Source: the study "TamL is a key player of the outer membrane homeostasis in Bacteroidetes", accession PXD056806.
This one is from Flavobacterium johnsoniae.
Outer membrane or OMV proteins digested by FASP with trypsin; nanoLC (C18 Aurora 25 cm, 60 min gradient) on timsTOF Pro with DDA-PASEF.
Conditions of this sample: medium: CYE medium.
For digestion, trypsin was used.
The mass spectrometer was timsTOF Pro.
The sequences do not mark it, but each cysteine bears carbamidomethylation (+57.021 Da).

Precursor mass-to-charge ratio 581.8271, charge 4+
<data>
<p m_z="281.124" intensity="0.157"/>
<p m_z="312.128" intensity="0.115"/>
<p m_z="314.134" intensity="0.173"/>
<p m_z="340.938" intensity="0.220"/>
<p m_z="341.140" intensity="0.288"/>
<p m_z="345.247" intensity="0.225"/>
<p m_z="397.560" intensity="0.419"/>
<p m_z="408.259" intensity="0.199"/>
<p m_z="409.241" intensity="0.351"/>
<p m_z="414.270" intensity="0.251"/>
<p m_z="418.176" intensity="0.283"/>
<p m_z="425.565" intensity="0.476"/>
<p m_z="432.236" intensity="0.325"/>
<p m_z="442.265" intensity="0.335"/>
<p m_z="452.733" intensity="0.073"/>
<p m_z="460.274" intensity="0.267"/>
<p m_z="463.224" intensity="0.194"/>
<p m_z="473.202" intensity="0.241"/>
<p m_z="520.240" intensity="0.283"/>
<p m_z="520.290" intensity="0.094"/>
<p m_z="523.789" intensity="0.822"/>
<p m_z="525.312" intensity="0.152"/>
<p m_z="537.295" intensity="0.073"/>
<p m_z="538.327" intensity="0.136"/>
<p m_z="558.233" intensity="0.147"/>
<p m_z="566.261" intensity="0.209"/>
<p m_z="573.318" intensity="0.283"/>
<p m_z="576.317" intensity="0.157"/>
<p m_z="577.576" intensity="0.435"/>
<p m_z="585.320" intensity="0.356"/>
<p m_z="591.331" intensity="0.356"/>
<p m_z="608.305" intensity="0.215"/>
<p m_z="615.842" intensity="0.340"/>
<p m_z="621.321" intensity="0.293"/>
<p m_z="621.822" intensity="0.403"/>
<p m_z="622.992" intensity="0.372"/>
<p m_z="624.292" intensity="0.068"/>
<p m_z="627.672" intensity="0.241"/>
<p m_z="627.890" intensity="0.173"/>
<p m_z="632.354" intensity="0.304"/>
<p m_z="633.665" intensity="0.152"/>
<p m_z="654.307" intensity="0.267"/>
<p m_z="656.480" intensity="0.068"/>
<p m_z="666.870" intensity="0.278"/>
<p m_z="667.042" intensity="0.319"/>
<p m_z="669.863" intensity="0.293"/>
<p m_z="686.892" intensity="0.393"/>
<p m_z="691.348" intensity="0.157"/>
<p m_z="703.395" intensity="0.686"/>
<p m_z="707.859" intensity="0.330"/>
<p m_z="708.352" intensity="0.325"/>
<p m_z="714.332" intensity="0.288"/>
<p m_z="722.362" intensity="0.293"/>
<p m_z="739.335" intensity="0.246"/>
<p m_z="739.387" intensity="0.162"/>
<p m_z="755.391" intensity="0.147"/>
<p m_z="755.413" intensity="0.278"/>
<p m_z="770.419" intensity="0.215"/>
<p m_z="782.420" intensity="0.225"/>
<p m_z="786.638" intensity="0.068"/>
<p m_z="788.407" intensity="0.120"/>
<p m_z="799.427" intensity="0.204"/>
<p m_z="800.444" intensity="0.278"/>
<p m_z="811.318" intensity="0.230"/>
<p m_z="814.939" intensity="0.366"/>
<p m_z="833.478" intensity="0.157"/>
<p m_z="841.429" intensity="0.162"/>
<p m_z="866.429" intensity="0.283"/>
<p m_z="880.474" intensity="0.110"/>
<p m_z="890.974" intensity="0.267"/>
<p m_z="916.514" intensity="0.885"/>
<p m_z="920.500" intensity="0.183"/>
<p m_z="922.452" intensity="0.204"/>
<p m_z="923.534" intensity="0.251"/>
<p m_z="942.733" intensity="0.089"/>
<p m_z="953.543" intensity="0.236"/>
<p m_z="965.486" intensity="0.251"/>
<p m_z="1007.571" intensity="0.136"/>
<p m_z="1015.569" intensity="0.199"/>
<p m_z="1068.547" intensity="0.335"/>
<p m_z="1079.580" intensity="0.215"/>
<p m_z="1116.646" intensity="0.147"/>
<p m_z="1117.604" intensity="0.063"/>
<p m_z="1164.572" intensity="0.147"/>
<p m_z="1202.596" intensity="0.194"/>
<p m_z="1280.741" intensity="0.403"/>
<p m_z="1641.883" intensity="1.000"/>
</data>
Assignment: QVVVEKPVNNTTVVNDKDVVK
P(correct): 0.90
Close rivals: none close
Formula: C101H174N28O34 | Monoisotopic mass: 2323.2747 Da | Matched intensity: 23% | Bonds covered: 8 of 20 | Protein: OmpA-OmpF porin, OOP family (SAMN05444388_10859, A0A1M5R9S3) | Residues: 244-264 | Precursor neutral mass: 2323.279 Da | Order not fixed by the main ion series: Q1-V4, E5-K6, P7-T11, V14-N15, D16-K17, V19-K21
Peak assignments: [(345.247, "y3+"), (460.274, "y4+"), (703.395, "y6+"), (916.514, "y8+"), (1015.569, "y9+"), (1116.646, "y10+"), (1641.883, "y15+"), (633.665, "y17+++"), (442.265, "y4-H2O+"), (799.427, "y7-H2O+"), (408.259, "b4-H2O+"), (409.241, "b4-NH3+"), (537.295, "b5-H2O+"), (577.576, "parent-NH3++++")]